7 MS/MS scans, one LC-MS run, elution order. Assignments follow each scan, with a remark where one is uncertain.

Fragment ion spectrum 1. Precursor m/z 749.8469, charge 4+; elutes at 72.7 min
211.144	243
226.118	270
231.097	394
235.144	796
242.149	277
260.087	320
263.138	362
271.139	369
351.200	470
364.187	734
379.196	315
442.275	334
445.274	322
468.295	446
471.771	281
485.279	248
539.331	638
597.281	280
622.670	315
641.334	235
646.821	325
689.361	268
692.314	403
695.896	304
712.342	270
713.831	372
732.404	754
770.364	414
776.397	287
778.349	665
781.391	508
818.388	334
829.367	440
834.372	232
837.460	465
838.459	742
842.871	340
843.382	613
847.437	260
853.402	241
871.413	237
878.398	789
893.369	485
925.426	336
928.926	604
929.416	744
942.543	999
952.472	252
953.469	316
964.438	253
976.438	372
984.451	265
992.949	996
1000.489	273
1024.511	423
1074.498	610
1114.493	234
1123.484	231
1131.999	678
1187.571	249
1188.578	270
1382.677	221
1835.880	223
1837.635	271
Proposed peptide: SIYVGNVDYGATAEELEAHFHGCGSVNR as its M+1 isotope, probability 90%
Chemical formula: C129H191N37O44S
Fragment annotation:
211.144	243	none
226.118	270	none
231.097	394	none
235.144	796	none
242.149	277	none
260.087	320	none
263.138	362	none
271.139	369	int. VGN
351.200	470	none
364.187	734	b3
379.196	315	none
442.275	334	none
445.274	322	none
468.295	446	none
471.771	281	none
485.279	248	none
539.331	638	none
597.281	280	none
622.670	315	none
641.334	235	none
646.821	325	none
689.361	268	none
692.314	403	y7
695.896	304	none
712.342	270	none
713.831	372	y13(2+)
732.404	754	none
770.364	414	none
776.397	287	none
778.349	665	y14(2+)
781.391	508	none
818.388	334	none
829.367	440	y8
834.372	232	y15-NH3(2+)
837.460	465	none
838.459	742	none
842.871	340	y15(2+)
843.382	613	none
847.437	260	none
853.402	241	none
871.413	237	none
878.398	789	y16(2+)
893.369	485	none
925.426	336	none
928.926	604	y17(2+)
929.416	744	none
942.543	999	none
952.472	252	none
953.469	316	none
964.438	253	y18(2+)
976.438	372	y9
984.451	265	y19-NH3(2+)
992.949	996	y19(2+)
1000.489	273	none
1024.511	423	none
1074.498	610	y20(2+)
1114.493	234	none
1123.484	231	y21-NH3(2+)
1131.999	678	y21(2+)
1187.571	249	none
1188.578	270	none
1382.677	221	none
1835.880	223	none
1837.635	271	none

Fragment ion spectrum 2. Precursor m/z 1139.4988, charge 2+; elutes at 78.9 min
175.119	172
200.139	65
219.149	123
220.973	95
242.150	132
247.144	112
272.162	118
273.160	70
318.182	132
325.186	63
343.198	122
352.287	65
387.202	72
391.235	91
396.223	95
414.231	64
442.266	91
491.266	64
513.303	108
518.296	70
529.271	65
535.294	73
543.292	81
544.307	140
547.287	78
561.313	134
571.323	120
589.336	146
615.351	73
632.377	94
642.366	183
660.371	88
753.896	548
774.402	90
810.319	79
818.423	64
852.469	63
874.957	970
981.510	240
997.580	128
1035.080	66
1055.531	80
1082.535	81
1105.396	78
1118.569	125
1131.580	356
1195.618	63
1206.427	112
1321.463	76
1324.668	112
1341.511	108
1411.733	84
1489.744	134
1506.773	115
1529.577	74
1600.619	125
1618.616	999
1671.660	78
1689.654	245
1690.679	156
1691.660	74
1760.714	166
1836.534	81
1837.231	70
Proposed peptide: VFTGLAAPSLDTT[Dehydrated]GCCNHVDGM[Oxidation]A, probability 20%; alternatively VFTGLAAPSLDTTGCCNHVD[Dehydrated]GM[Oxidation]A, probability 15%; alternatively something else, probability 65%
The peaks do not settle the modification site.
Fragment annotation, taking the likeliest candidate:
175.119	172	none
200.139	65	none
219.149	123	a2
220.973	95	none
242.150	132	int. GLA
247.144	112	b2
272.162	118	int. TGL
273.160	70	none
318.182	132	none
325.186	63	none
343.198	122	int. TGLA
352.287	65	none
387.202	72	b4-H2O
391.235	91	none
396.223	95	none
414.231	64	none
442.266	91	none
491.266	64	none
513.303	108	none
518.296	70	b5
529.271	65	none
535.294	73	none
543.292	81	none
544.307	140	none
547.287	78	none
561.313	134	none
571.323	120	b6-H2O
589.336	146	b6
615.351	73	none
632.377	94	a7
642.366	183	b7-H2O
660.371	88	b7
753.896	548	none
774.402	90	none
810.319	79	none
818.423	64	none
852.469	63	none
874.957	970	none
981.510	240	none
997.580	128	none
1035.080	66	none
1055.531	80	none
1082.535	81	none
1105.396	78	y11
1118.569	125	none
1131.580	356	none
1195.618	63	none
1206.427	112	y12
1321.463	76	y13
1324.668	112	none
1341.511	108	none
1411.733	84	none
1489.744	134	none
1506.773	115	none
1529.577	74	none
1600.619	125	y16-H2O
1618.616	999	y16
1671.660	78	y17-H2O
1689.654	245	y17
1690.679	156	none
1691.660	74	none
1760.714	166	y18
1836.534	81	none
1837.231	70	none

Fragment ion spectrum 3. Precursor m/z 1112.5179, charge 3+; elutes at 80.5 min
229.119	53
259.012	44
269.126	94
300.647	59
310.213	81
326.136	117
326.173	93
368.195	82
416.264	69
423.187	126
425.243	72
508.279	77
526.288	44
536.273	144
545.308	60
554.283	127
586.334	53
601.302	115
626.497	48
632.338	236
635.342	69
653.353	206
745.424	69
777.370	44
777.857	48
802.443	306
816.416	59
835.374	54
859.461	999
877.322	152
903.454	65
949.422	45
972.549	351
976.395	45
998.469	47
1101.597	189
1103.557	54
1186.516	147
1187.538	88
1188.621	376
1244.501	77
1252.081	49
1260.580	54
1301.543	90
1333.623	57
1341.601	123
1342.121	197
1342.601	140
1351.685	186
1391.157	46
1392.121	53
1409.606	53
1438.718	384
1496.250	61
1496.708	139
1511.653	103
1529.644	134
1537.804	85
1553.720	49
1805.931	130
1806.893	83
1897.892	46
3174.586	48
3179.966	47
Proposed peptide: EVDPLVYNMSHEDPGN[Deamidated]VSYSEIGGLSEQIR, probability 70%; alternatively EVDPLVYN[Deamidated]MSHEDPGNVSYSEIGGLSEQIR, probability 15%; alternatively something else, probability 15%
The peaks do not settle the modification site.
From protein: 26S proteasome regulatory subunit 10B (PSMC6, P62333)
Fragment annotation, taking the likeliest candidate:
229.119	53	b2
259.012	44	none
269.126	94	none
300.647	59	none
310.213	81	int. PLV
326.136	117	b3-H2O
326.173	93	int. DPL
368.195	82	none
416.264	69	y3
423.187	126	b4-H2O
425.243	72	int. VDPL
508.279	77	none
526.288	44	a5
536.273	144	b5-H2O
545.308	60	y4
554.283	127	b5
586.334	53	none
601.302	115	none
626.497	48	none
632.338	236	y5
635.342	69	b6-H2O
653.353	206	b6
745.424	69	y6
777.370	44	none
777.857	48	none
802.443	306	y7
816.416	59	b7
835.374	54	none
859.461	999	y8
877.322	152	none
903.454	65	none
949.422	45	b17(2+)
972.549	351	y9
976.395	45	none
998.469	47	none
1101.597	189	y10
1103.557	54	none
1186.516	147	none
1187.538	88	none
1188.621	376	y11
1244.501	77	none
1252.081	49	none
1260.580	54	y23(2+)
1301.543	90	none
1333.623	57	none
1341.601	123	none
1342.121	197	y24(2+)
1342.601	140	none
1351.685	186	y12
1391.157	46	none
1392.121	53	none
1409.606	53	none
1438.718	384	y13
1496.250	61	none
1496.708	139	y27(2+)
1511.653	103	b13-H2O
1529.644	134	b13
1537.804	85	y14
1553.720	49	none
1805.931	130	none
1806.893	83	y17
1897.892	46	none
3174.586	48	none
3179.966	47	none

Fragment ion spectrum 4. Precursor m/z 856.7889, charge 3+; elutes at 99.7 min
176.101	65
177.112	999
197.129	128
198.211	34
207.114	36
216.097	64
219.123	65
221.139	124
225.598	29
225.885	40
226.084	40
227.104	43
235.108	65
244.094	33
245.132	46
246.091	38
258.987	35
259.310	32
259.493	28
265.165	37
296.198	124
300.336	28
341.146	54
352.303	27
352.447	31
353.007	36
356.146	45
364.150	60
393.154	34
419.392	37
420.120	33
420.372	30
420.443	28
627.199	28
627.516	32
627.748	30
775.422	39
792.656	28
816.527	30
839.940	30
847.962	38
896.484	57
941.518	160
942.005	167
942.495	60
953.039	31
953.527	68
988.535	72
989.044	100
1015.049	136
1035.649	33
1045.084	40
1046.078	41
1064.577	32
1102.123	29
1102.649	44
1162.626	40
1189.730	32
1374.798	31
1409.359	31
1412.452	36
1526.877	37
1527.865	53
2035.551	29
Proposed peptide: NEPVVFPEEPEISEELKDLILK as its M+1 isotope, probability 85%; alternatively something else, probability 15%
Chemical formula: C117H187N25O39; From protein: Calcium/calmodulin-dependent protein kinase kinase 1 (CAMKK1, Q8N5S9)
Fragment annotation:
176.101	65	none
177.112	999	none
197.129	128	none
198.211	34	none
207.114	36	none
216.097	64	a2
219.123	65	none
221.139	124	none
225.598	29	none
225.885	40	none
226.084	40	b2-H2O
227.104	43	none
235.108	65	none
244.094	33	b2
245.132	46	none
246.091	38	none
258.987	35	none
259.310	32	none
259.493	28	none
265.165	37	none
296.198	124	none
300.336	28	none
341.146	54	b3
352.303	27	none
352.447	31	none
353.007	36	none
356.146	45	none
364.150	60	none
393.154	34	none
419.392	37	none
420.120	33	none
420.372	30	none
420.443	28	none
627.199	28	none
627.516	32	none
627.748	30	none
775.422	39	none
792.656	28	none
816.527	30	none
839.940	30	none
847.962	38	none
896.484	57	none
941.518	160	y16(2+)
942.005	167	none
942.495	60	none
953.039	31	none
953.527	68	none
988.535	72	none
989.044	100	none
1015.049	136	y17(2+)
1035.649	33	none
1045.084	40	none
1046.078	41	none
1064.577	32	y18(2+)
1102.123	29	none
1102.649	44	none
1162.626	40	y20(2+)
1189.730	32	none
1374.798	31	none
1409.359	31	none
1412.452	36	none
1526.877	37	y13
1527.865	53	none
2035.551	29	none

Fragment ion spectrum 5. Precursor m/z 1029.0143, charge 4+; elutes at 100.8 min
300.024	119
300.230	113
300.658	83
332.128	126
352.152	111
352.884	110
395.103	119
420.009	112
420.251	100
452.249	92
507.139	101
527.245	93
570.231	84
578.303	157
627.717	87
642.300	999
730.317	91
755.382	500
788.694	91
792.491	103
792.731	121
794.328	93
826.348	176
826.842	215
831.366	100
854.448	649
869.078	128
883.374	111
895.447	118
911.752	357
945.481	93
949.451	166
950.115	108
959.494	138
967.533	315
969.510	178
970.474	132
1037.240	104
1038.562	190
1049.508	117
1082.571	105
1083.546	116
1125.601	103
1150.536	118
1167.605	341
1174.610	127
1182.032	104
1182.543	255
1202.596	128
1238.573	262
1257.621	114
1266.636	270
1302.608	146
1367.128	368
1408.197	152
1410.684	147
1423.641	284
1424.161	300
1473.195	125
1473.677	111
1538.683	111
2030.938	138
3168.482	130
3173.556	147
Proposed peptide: AMEVDERPTEQYSDIGGLDKQIQELVEAIVLPM[Oxidation]NHK as its M+1 isotope, probability 90%
Chemical formula: C177H287N47O61S2; From protein: 26S proteasome regulatory subunit 6A (PSMC3, P17980)
Fragment annotation:
300.024	119	none
300.230	113	none
300.658	83	none
332.128	126	b3
352.152	111	none
352.884	110	none
395.103	119	none
420.009	112	none
420.251	100	none
452.249	92	none
507.139	101	none
527.245	93	none
570.231	84	none
578.303	157	y5-CH4SO
627.717	87	none
642.300	999	y5
730.317	91	none
755.382	500	y6
788.694	91	none
792.491	103	none
792.731	121	none
794.328	93	none
826.348	176	b14(2+)
826.842	215	none
831.366	100	b7
854.448	649	y7
869.078	128	none
883.374	111	none
895.447	118	none
911.752	357	b24(3+)
945.481	93	none
949.451	166	b25(3+)
950.115	108	none
959.494	138	none
967.533	315	y8
969.510	178	none
970.474	132	none
1037.240	104	none
1038.562	190	y9
1049.508	117	none
1082.571	105	none
1083.546	116	none
1125.601	103	none
1150.536	118	none
1167.605	341	y10
1174.610	127	y21(2+)
1182.032	104	b21(2+)
1182.543	255	b21(2+) M+1
1202.596	128	none
1238.573	262	b22(2+)
1257.621	114	none
1266.636	270	none
1302.608	146	b23(2+)
1367.128	368	b24(2+)
1408.197	152	none
1410.684	147	none
1423.641	284	none
1424.161	300	none
1473.195	125	b26(2+)
1473.677	111	none
1538.683	111	none
2030.938	138	none
3168.482	130	none
3173.556	147	none

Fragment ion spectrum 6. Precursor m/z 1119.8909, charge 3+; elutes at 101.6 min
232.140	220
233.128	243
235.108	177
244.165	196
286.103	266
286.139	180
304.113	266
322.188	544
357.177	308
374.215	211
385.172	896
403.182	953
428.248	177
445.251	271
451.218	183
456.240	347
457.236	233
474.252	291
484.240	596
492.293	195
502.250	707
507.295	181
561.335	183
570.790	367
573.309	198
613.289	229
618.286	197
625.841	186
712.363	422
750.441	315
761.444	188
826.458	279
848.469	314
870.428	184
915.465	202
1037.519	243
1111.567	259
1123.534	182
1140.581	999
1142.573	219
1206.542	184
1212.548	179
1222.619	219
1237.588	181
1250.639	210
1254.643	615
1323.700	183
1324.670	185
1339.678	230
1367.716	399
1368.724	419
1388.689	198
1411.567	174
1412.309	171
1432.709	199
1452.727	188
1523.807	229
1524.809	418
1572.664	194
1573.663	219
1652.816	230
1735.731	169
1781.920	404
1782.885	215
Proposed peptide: AGGLGINLASADTVVIFDSDWNPQNDLQAQAR as its M+1 isotope, probability 50%; alternatively AGGLGIN[Deamidated]LASADTVVIFDSDWNPQNDLQAQAR, probability 5%; alternatively something else, probability 45%
Either deamidation, or the instrument picked a heavier isotope.
Fragment annotation, taking the likeliest candidate:
232.140	220	none
233.128	243	none
235.108	177	none
244.165	196	none
286.103	266	none
286.139	180	none
304.113	266	none
322.188	544	none
357.177	308	none
374.215	211	y3
385.172	896	none
403.182	953	none
428.248	177	none
445.251	271	y4
451.218	183	none
456.240	347	none
457.236	233	none
474.252	291	none
484.240	596	none
492.293	195	none
502.250	707	none
507.295	181	none
561.335	183	none
570.790	367	y10(2+)
573.309	198	y5
613.289	229	none
618.286	197	none
625.841	186	none
712.363	422	none
750.441	315	none
761.444	188	none
826.458	279	none
848.469	314	none
870.428	184	none
915.465	202	y8
1037.519	243	none
1111.567	259	none
1123.534	182	none
1140.581	999	y10
1142.573	219	none
1206.542	184	none
1212.548	179	none
1222.619	219	none
1237.588	181	y11-NH3
1250.639	210	none
1254.643	615	none
1323.700	183	none
1324.670	185	none
1339.678	230	none
1367.716	399	none
1368.724	419	none
1388.689	198	none
1411.567	174	none
1412.309	171	none
1432.709	199	none
1452.727	188	none
1523.807	229	none
1524.809	418	none
1572.664	194	none
1573.663	219	none
1652.816	230	none
1735.731	169	none
1781.920	404	none
1782.885	215	none

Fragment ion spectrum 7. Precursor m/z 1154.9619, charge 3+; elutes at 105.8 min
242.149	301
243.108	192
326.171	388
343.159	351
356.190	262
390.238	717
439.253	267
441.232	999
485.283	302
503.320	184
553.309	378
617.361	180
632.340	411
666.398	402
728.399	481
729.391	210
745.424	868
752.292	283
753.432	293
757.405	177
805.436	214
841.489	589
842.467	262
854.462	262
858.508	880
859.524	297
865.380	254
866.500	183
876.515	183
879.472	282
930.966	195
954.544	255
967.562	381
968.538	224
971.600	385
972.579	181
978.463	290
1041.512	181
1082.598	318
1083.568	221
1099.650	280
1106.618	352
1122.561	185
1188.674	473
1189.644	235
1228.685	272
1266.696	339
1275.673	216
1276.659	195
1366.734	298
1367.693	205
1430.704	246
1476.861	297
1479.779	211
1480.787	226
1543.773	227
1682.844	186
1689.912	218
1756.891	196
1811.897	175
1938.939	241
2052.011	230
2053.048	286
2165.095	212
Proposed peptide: IIYLNQLLQEDSLNVADLTSLRAPLDIPIPD, probability 90%
Chemical formula: C156H256N38O50; Precursor mass error: -0.5 ppm; From protein: Proteasome activator complex subunit 2 (PSME2, Q9UL46)
Fragment annotation:
242.149	301	none
243.108	192	none
326.171	388	y3-H2O
343.159	351	none
356.190	262	int. LNQ
390.238	717	b3
439.253	267	int. PLDI
441.232	999	y4
485.283	302	none
503.320	184	b4
553.309	378	none
617.361	180	b5
632.340	411	none
666.398	402	none
728.399	481	b6-NH3
729.391	210	none
745.424	868	b6
752.292	283	none
753.432	293	none
757.405	177	none
805.436	214	none
841.489	589	b7-NH3
842.467	262	none
854.462	262	none
858.508	880	b7
859.524	297	none
865.380	254	none
866.500	183	none
876.515	183	none
879.472	282	y8
930.966	195	none
954.544	255	none
967.562	381	none
968.538	224	none
971.600	385	b8
972.579	181	none
978.463	290	none
1041.512	181	none
1082.598	318	none
1083.568	221	none
1099.650	280	b9
1106.618	352	y10
1122.561	185	none
1188.674	473	none
1189.644	235	none
1228.685	272	b10
1266.696	339	none
1275.673	216	none
1276.659	195	none
1366.734	298	none
1367.693	205	none
1430.704	246	none
1476.861	297	none
1479.779	211	none
1480.787	226	y27(2+)
1543.773	227	none
1682.844	186	none
1689.912	218	y16-NH3
1756.891	196	none
1811.897	175	none
1938.939	241	none
2052.011	230	none
2053.048	286	none
2165.095	212	none

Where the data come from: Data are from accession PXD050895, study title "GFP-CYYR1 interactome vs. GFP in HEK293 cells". Sample from Homo sapiens. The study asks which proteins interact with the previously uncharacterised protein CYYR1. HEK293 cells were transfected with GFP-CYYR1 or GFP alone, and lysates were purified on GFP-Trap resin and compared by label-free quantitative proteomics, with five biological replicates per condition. Experimental condition: strain: HEK293; material: cell lysate; extract: GFP-Trap affinity pull-down. Protease: trypsin. Spectra were recorded on Q Exactive HF-X using HCD fragmentation.